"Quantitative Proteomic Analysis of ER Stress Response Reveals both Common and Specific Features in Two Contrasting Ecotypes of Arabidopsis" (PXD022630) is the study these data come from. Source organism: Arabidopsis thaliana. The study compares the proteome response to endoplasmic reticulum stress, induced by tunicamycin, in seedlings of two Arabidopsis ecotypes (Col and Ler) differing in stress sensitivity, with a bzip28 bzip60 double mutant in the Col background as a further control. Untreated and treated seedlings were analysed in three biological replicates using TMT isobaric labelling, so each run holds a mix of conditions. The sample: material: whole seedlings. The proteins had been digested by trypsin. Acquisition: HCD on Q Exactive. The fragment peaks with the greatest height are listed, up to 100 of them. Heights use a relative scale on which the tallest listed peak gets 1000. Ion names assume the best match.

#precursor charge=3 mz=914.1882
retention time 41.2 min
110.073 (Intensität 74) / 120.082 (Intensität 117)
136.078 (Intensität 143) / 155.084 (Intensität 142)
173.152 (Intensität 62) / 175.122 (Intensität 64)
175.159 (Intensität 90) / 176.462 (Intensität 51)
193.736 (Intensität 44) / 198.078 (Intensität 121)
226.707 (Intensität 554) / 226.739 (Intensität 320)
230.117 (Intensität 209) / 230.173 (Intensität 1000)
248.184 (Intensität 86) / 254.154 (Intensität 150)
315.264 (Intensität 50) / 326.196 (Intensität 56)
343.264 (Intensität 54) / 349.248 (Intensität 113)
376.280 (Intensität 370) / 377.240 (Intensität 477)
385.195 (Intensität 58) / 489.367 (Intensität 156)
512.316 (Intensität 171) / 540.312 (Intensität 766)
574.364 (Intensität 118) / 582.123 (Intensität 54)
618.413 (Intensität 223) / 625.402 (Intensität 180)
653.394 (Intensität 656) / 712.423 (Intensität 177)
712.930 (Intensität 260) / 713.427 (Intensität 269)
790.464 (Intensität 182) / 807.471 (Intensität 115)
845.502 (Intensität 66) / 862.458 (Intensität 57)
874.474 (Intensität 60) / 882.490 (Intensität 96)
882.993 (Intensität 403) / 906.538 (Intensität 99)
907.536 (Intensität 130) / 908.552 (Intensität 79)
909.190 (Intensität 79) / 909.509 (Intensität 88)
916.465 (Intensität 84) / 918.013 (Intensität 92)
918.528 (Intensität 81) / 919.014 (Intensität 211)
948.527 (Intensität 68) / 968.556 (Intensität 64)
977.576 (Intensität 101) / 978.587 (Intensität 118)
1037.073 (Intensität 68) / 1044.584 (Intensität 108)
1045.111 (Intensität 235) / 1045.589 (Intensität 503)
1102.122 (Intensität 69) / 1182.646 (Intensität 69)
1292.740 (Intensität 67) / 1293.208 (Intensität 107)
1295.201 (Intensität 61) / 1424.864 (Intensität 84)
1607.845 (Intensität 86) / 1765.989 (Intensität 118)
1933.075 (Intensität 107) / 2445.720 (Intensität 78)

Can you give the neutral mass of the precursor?
Neutral mass = 3 × (m/z − 1.00728) = 2739.543 Da.

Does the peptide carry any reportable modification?
Yes, the peptide is modified: a TMT 6/10/11-plex tag on the N-terminus, a TMT 6/10/11-plex tag on K13 and a TMT 6/10/11-plex tag on K18.

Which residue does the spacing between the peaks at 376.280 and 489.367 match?
The gap amounts to 113.087; the matching residue is leucine or isoleucine (L/I) at residue mass 113.084.

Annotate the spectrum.
376.28 (y1 +K[TMT6plex]); 489.37 (y2 +L); 618.41 (y3 +E); 790.46 (y5 +GD); 574.36 (y6(2+) +K[TMT6plex]); 712.42 (y8(2+) +FE); 882.49 (y11(2+) +PQD); 918.01 (y12(2+) +A); 1044.58 (y15(2+) +PGV); 377.24 (b1 +[TMT6plex]-F); 540.31 (b2 +Y); 653.39 (b3 +L); 807.47 (b5 +PG); 906.54 (b6 +V); 977.58 (b7 +A); 909.51 (y12-NH3(2+)); 1933.08 (b13-H2O); 349.25 (a1); 512.32 (a2); 625.40 (a3); 155.08 (internal-PG); 254.15 (internal-PGV); 120.08 (immonium F); 136.08 (immonium Y); 230.17 (tag ion); 712.93 (y8(2+) M+1); 713.43 (y8(2+) M+2); 918.53 (y12(2+) M+1); 978.59 (b7 M+1)

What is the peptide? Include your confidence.
[TMT6plex]-FYLPGVAPQDFEK[TMT6plex]GDELK[TMT6plex] (prob. 99%)

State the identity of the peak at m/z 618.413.
The m/z 618.413 peak is y3, meaning the last 3 residues (ELK), charge 1+.